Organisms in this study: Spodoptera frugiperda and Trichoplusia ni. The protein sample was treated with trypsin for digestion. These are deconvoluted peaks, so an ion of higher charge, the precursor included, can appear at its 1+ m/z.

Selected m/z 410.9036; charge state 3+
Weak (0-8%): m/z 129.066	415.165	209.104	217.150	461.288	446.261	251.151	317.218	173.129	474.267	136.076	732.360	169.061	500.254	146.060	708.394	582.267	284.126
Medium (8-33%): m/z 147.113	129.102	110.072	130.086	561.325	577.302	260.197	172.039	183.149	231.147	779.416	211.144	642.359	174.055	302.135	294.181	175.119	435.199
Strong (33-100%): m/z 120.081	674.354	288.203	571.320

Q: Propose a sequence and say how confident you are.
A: GAPLLHAPADLR
Confidence in the match: 0.99

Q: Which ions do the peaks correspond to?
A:
imm. H: 110.072
b2: 129.066
y1: 175.119
int. PAD: 284.126
y2: 288.203
int. PLLH: 461.288
y4: 474.267
y5: 571.320
y6: 642.359
y7: 779.416

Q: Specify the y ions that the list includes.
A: y1, y2, y4, y5, y6 and y7.